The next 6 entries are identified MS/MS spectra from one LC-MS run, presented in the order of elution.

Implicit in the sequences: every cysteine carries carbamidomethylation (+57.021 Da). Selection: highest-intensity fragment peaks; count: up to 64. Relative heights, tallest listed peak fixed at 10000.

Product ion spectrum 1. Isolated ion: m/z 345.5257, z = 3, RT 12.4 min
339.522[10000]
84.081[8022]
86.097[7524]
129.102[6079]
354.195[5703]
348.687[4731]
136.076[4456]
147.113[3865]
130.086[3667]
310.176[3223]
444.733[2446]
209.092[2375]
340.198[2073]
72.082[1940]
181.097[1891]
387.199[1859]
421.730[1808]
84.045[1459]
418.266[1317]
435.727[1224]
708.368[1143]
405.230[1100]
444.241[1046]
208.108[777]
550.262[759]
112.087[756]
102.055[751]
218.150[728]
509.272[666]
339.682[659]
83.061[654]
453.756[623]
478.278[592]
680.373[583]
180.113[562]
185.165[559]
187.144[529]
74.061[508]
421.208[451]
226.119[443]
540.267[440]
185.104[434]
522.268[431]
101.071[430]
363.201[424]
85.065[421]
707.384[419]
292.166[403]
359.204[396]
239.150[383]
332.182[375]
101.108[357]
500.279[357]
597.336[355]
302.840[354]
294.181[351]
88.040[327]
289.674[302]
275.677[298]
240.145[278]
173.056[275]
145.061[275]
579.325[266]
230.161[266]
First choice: QPIRTEYK
Assignment confidence: near certain
Annotation:
339.522[10000] parent-H2O+++
84.081[8022] imm(K-NH3)
86.097[7524] imm(L/I)
129.102[6079] y1-H2O+
354.195[5703] b6-H2O++
348.687[4731] y5++
136.076[4456] imm(Y)
147.113[3865] y1+
130.086[3667] y1-NH3+
310.176[3223] y2+
444.733[2446] b7++
209.092[2375] b2-NH3+
340.198[2073] ?
72.082[1940] ?
181.097[1891] ?
387.199[1859] internal RTE
421.730[1808] ?
84.045[1459] imm(E-H2O)
418.266[1317] ?
435.727[1224] b7-H2O++
708.368[1143] b6-NH3+
405.230[1100] y6++
444.241[1046] ?
208.108[777] b2-H2O+
550.262[759] internal RTEY
112.087[756] imm(R-NH3)
102.055[751] imm(E)
218.150[728] ?
509.272[666] ?
339.682[659] y5-H2O++
83.061[654] ?
453.756[623] y7++
478.278[592] b4-NH3+
680.373[583] ?
180.113[562] ?
185.165[559] ?
187.144[529] ?
74.061[508] y1++
421.208[451] y3-H2O+
226.119[443] b2+
540.267[440] y4+
185.104[434] ?
522.268[431] ?
101.071[430] a1+
363.201[424] b6++
85.065[421] ?
707.384[419] b6-H2O+
292.166[403] y2-H2O+
359.204[396] ?
239.150[383] b4-H2O++
332.182[375] ?
101.108[357] imm(K)
500.279[357] ?
597.336[355] internal PIRTE
302.840[354] y7+++
294.181[351] ?
88.040[327] ?
289.674[302] b5-H2O++
275.677[298] ?
240.145[278] ?
173.056[275] ?
145.061[275] ?
579.325[266] b5-NH3+
230.161[266] ?

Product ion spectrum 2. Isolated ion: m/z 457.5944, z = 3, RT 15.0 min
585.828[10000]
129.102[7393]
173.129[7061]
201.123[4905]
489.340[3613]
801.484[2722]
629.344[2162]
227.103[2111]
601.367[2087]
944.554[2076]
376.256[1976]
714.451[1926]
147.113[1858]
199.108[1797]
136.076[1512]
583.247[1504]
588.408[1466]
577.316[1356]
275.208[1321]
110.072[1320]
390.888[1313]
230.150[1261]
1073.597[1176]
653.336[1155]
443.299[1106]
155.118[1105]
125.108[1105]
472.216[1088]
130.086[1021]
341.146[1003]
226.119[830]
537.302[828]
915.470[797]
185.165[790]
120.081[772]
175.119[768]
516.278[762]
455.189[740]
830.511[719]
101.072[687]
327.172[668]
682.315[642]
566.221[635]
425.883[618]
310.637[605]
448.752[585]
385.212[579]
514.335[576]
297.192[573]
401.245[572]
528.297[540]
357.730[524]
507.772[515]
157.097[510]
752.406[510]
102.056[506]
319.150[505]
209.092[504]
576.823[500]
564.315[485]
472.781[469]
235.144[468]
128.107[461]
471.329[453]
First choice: LSPENNQVLTKK
Assignment confidence: near certain
Annotation:
585.828[10000] y10++
129.102[7393] y1-H2O+
173.129[7061] a2+
201.123[4905] b2+
489.340[3613] y4+
801.484[2722] ?
629.344[2162] y11++
227.103[2111] internal PE
601.367[2087] ?
944.554[2076] y8+
376.256[1976] y3+
714.451[1926] ?
147.113[1858] y1+
199.108[1797] internal PE-CO
136.076[1512] ?
583.247[1504] internal PENNQ
588.408[1466] y5+
577.316[1356] y10-NH3++
275.208[1321] y2+
110.072[1320] ?
390.888[1313] y10+++
230.150[1261] internal TK
1073.597[1176] y9+
653.336[1155] ?
443.299[1106] ?
155.118[1105] ?
125.108[1105] ?
472.216[1088] ?
130.086[1021] y1-NH3+
341.146[1003] internal PEN
226.119[830] ?
537.302[828] y9++
915.470[797] ?
185.165[790] ?
120.081[772] ?
175.119[768] ?
516.278[762] ?
455.189[740] internal PENN
830.511[719] y7+
101.072[687] imm(Q)
327.172[668] ?
682.315[642] internal PENNQV
566.221[635] ?
425.883[618] ?
310.637[605] ?
448.752[585] ?
385.212[579] ?
514.335[576] ?
297.192[573] ?
401.245[572] ?
528.297[540] y9-H2O++
357.730[524] ?
507.772[515] ?
157.097[510] ?
752.406[510] ?
102.056[506] imm(E)
319.150[505] ?
209.092[504] internal PE-H2O
576.823[500] y10-H2O++
564.315[485] ?
472.781[469] y8++
235.144[468] ?
128.107[461] ?
471.329[453] y4-H2O+

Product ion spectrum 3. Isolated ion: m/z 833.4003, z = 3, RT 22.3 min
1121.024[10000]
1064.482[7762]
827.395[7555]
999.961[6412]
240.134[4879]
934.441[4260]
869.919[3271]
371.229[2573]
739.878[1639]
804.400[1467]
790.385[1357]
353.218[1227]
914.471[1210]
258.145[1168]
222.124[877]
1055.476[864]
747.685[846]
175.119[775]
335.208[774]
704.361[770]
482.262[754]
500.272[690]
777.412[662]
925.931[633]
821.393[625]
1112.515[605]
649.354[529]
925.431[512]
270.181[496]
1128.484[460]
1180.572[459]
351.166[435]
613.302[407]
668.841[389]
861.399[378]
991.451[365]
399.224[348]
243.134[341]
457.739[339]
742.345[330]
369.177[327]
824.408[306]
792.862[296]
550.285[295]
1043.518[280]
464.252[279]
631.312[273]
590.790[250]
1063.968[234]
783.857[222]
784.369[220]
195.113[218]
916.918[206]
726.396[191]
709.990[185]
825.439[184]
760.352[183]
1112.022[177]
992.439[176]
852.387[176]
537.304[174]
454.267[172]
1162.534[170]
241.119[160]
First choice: EKLEMEMEAARHEHQVMLMR
Assignment confidence: near certain
Annotation:
1121.024[10000] y18++
1064.482[7762] y17++
827.395[7555] parent-H2O+++
999.961[6412] y16++
240.134[4879] b2-H2O+
934.441[4260] y15++
869.919[3271] y14++
371.229[2573] b3+
739.878[1639] y12++
804.400[1467] y13++
790.385[1357] y19+++
353.218[1227] b3-H2O+
914.471[1210] y7+
258.145[1168] b2+
222.124[877] ?
1055.476[864] y17-H2O++
747.685[846] y18+++
175.119[775] y1+
335.208[774] ?
704.361[770] y11++
482.262[754] b4-H2O+
500.272[690] b4+
777.412[662] y6+
925.931[633] y15-NH3++
821.393[625] ?
1112.515[605] y18-NH3++
649.354[529] y5+
925.431[512] ?
270.181[496] ?
1128.484[460] ?
1180.572[459] y9+
351.166[435] ?
613.302[407] b5-H2O+
668.841[389] y10++
861.399[378] b14++
991.451[365] y16-NH3++
399.224[348] ?
243.134[341] internal LE
457.739[339] y7++
742.345[330] b6-H2O+
369.177[327] ?
824.408[306] ?
792.862[296] b13++
550.285[295] y4+
1043.518[280] y8+
464.252[279] ?
631.312[273] b5+
590.790[250] y9++
1063.968[234] ?
783.857[222] b13-H2O++
784.369[220] ?
195.113[218] ?
916.918[206] ?
726.396[191] ?
709.990[185] y17+++
825.439[184] ?
760.352[183] b6+
1112.022[177] y18-H2O++
992.439[176] ?
852.387[176] b14-H2O++
537.304[174] ?
454.267[172] ?
1162.534[170] ?
241.119[160] b2-NH3+

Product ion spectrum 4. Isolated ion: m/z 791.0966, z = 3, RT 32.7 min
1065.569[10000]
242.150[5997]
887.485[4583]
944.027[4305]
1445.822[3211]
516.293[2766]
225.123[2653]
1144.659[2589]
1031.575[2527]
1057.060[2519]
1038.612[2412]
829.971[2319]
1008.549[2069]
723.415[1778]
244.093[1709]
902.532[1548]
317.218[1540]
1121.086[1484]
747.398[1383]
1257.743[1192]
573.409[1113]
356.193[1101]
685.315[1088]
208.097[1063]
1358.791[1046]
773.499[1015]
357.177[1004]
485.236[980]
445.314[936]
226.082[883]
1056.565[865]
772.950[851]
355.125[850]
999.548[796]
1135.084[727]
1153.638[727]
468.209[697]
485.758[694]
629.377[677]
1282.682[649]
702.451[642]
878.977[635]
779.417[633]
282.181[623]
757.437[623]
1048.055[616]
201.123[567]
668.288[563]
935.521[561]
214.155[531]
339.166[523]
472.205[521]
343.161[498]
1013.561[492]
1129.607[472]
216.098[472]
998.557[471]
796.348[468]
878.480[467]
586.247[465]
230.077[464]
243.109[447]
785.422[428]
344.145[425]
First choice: LQNELDNVSTLLEEAEKKGIK
Assignment confidence: near certain
Annotation:
1065.569[10000] y19++
242.150[5997] b2+
887.485[4583] y16++
944.027[4305] y17++
1445.822[3211] y13+
516.293[2766] y9++
225.123[2653] b2-NH3+
1144.659[2589] y10+
1031.575[2527] y9+
1057.060[2519] y19-NH3++
1038.612[2412] ?
829.971[2319] y15++
1008.549[2069] y18++
723.415[1778] y13++
244.093[1709] internal NE
902.532[1548] y8+
317.218[1540] y3+
1121.086[1484] y20-NH3++
747.398[1383] ?
1257.743[1192] y11+
573.409[1113] y5+
356.193[1101] b3+
685.315[1088] ?
208.097[1063] ?
1358.791[1046] y12+
773.499[1015] ?
357.177[1004] internal NEL
485.236[980] b4+
445.314[936] y4+
226.082[883] internal NE-H2O
1056.565[865] ?
772.950[851] y14++
355.125[850] ?
999.548[796] y18-H2O++
1135.084[727] ?
1153.638[727] ?
468.209[697] b4-NH3+
485.758[694] ?
629.377[677] y11++
1282.682[649] ?
702.451[642] y6+
878.977[635] y16-NH3++
779.417[633] ?
282.181[623] ?
757.437[623] ?
1048.055[616] ?
201.123[567] ?
668.288[563] ?
935.521[561] y17-NH3++
214.155[531] a2+
339.166[523] b3-NH3+
472.205[521] internal NELD
343.161[498] internal LDN
1013.561[492] y9-H2O+
1129.607[472] y20++
216.098[472] internal NE-CO
998.557[471] ?
796.348[468] ?
878.480[467] y16-H2O++
586.247[465] ?
230.077[464] internal DN
243.109[447] internal QN
785.422[428] parent-NH3+++
344.145[425] ?

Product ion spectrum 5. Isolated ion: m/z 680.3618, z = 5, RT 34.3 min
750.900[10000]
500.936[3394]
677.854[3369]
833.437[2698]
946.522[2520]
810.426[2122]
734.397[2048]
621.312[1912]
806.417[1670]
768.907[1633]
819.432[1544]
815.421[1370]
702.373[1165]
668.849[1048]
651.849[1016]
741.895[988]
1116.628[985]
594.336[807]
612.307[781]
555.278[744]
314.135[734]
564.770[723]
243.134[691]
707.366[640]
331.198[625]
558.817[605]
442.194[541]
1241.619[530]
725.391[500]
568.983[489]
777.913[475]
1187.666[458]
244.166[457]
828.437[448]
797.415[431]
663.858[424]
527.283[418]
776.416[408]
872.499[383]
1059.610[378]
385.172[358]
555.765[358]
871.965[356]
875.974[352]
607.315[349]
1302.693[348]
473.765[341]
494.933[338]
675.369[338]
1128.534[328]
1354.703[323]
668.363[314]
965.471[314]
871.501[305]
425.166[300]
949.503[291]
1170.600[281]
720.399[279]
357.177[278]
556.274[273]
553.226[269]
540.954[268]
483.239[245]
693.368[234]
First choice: EIDKNDHLYILLSTLEPTDAGILGTTKDSPK
Assignment confidence: near certain
Annotation:
750.900[10000] y15++
500.936[3394] y15+++
677.854[3369] b11++
833.437[2698] y8+
946.522[2520] y9+
810.426[2122] ?
734.397[2048] b12++
621.312[1912] b10++
806.417[1670] y16-H2O++
768.907[1633] b13-H2O++
819.432[1544] b14-H2O++
815.421[1370] y16++
702.373[1165] y14++
668.849[1048] b11-H2O++
651.849[1016] y13++
741.895[988] y15-H2O++
1116.628[985] y11+
594.336[807] y12++
612.307[781] b10-H2O++
555.278[744] internal PTDAGI
314.135[734] internal PTD
564.770[723] b9++
243.134[691] b2+
707.366[640] ?
331.198[625] y3+
558.817[605] y11++
442.194[541] internal PTDAG
1241.619[530] b10+
725.391[500] b12-H2O++
568.983[489] ?
777.913[475] b13++
1187.666[458] y12+
244.166[457] y2+
828.437[448] b14++
797.415[431] ?
663.858[424] ?
527.283[418] ?
776.416[408] y7+
872.499[383] ?
1059.610[378] y10+
385.172[358] internal PTDA
555.765[358] b9-H2O++
871.965[356] y17++
875.974[352] b15-H2O++
607.315[349] ?
1302.693[348] y13+
473.765[341] y9++
494.933[338] ?
675.369[338] y6+
1128.534[328] b9+
1354.703[323] b11+
668.363[314] ?
965.471[314] b8+
871.501[305] ?
425.166[300] ?
949.503[291] b16++
1170.600[281] ?
720.399[279] ?
357.177[278] internal DAGI
556.274[273] ?
553.226[269] ?
540.954[268] ?
483.239[245] b8++
693.368[234] y14-H2O++

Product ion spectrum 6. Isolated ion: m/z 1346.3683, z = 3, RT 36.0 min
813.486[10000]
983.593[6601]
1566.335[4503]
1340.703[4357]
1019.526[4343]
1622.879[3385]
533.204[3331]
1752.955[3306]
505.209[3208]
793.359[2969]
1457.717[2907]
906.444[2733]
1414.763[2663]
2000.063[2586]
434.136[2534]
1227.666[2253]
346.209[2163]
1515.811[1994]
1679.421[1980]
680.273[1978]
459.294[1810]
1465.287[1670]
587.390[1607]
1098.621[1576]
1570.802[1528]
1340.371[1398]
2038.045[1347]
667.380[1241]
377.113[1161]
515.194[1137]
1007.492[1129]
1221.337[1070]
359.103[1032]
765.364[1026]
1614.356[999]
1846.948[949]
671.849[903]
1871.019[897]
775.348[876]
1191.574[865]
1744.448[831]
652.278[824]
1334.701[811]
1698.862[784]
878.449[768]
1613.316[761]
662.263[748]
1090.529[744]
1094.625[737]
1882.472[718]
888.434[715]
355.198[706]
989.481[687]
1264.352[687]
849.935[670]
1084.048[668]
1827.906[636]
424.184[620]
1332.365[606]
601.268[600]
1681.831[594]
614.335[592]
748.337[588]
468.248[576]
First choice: CSEGVFLLTTTPRPVIVEPLEQLDDEDGLPEKLAQK
Assignment confidence: near certain
Annotation:
813.486[10000] y7+
983.593[6601] y9+
1566.335[4503] y28++
1340.703[4357] parent-NH3+++
1019.526[4343] y18++
1622.879[3385] y29++
533.204[3331] b5+
1752.955[3306] y31++
505.209[3208] a5+
793.359[2969] b7+
1457.717[2907] y13+
906.444[2733] b8+
1414.763[2663] y25++
2000.063[2586] b18+
434.136[2534] b4+
1227.666[2253] y11+
346.209[2163] y3+
1515.811[1994] y27++
1679.421[1980] y30++
680.273[1978] b6+
459.294[1810] y4+
1465.287[1670] y26++
587.390[1607] y5+
1098.621[1576] y10+
1570.802[1528] y14+
1340.371[1398] parent-H2O+++
2038.045[1347] y18+
667.380[1241] internal PEKLAQ
377.113[1161] b3+
515.194[1137] b5-H2O+
1007.492[1129] b9+
1221.337[1070] ?
359.103[1032] b3-H2O+
765.364[1026] a7+
1614.356[999] y29-NH3++
1846.948[949] ?
671.849[903] y12++
1871.019[897] b17+
775.348[876] b7-H2O+
1191.574[865] b11-H2O+
1744.448[831] y31-NH3++
652.278[824] a6+
1334.701[811] ?
1698.862[784] y15+
878.449[768] a8+
1613.316[761] ?
662.263[748] b6-H2O+
1090.529[744] b10-H2O+
1094.625[737] ?
1882.472[718] ?
888.434[715] b8-H2O+
355.198[706] internal PEK
989.481[687] b9-H2O+
1264.352[687] ?
849.935[670] y15++
1084.048[668] y19++
1827.906[636] y16+
424.184[620] ?
1332.365[606] ?
601.268[600] ?
1681.831[594] y15-NH3+
614.335[592] y11++
748.337[588] ?
468.248[576] internal PLEQ

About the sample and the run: The sample was sourced from Homo sapiens. Experimental condition: strain: HEK293T; material: cells; treatment: MAGED2 wild type bait; genotype: MAGED2 wild type. For digestion, trypsin was used. Note that fragmentation was by HCD.